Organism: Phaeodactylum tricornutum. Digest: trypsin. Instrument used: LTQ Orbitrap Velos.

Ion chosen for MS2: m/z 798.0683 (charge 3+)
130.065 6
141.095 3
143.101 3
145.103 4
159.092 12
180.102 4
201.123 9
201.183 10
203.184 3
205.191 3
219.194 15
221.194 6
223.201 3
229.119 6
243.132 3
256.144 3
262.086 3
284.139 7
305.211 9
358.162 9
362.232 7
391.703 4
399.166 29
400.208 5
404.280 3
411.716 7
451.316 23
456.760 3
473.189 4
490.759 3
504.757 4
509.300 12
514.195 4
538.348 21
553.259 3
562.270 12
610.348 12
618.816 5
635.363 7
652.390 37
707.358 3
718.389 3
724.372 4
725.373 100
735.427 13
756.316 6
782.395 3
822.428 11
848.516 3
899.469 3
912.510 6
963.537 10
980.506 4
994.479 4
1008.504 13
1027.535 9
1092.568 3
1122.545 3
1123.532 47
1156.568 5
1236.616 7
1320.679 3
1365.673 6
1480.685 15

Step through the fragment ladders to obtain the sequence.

Since the precursor at m/z 798.0683 has charge 3+, its neutral mass is 2391.183 Da.

y ions in order from the C-terminus, measured from water plus a proton (19.018):
y1 451.316: +432.298 = K(+304.21)
y2 538.348: +87.032 = S
y3 652.390: +114.042 = N
y5 912.510: +260.120 = perhaps L/I + M(+15.99), or P + Y (order unknown)
y6 1027.535: +115.025 = D
y7 1156.568: +129.033 = E
Difference between MH+ and the last y ion: 1235.62 = a gap that this step does not resolve

Here is the b series, read from the N-terminus and starting from a proton (1.007):
b1 362.232: +361.225 = G with the terminal +304.21
b2 509.300: +147.068 = F
b3 610.348: +101.048 = T
b4 725.373: +115.025 = D
b5 822.428: +97.055 = P
b6 1008.504: +186.076 = W
b7 1123.532: +115.028 = D
b8 1236.616: +113.084 = L/I
b10 1480.685: +244.069 = perhaps D + E, or M(+15.99) + P (order unknown)

What the steps support is [iTRAQ8plex]-GFTDPWDLED<gap 260.120>NSK[iTRAQ8plex]; they leave the rest open. Leu and Ile weigh the same, so both are written L.

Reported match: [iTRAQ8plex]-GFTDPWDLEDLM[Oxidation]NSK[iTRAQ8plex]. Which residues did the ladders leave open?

260.120: LM[Oxidation], 260.119 by calculation
Its calculated mass is 2391.188 Da, and the precursor gives 2391.183.

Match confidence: high
Assignments:
159.092 imm W
201.123 int(DL-CO)
229.119 int(DL)
243.132 int(LE)
256.144 int(PW-CO)
262.086 int(M[Oxidation]N)
284.139 int(PW)
305.211 whole tag
358.162 int(DLE)
362.232 b1
391.703 y4-NH3++
399.166 int(DPW)
451.316 y1
456.760 y5++
473.189 int(DLED)
509.300 b2
514.195 int(DPWD)
538.348 y2
610.348 b3
635.363 y3-NH3
652.390 y3
707.358 b4-H2O
725.373 b4
735.427 y4-CH4SO
756.316 int(PWDLED)
782.395 y4-NH3
822.428 b5
848.516 y5-CH4SO
912.510 y5
963.537 y6-CH4SO
980.506 a6
1008.504 b6
1027.535 y6
1123.532 b7
1156.568 y7
1236.616 b8
1480.685 b10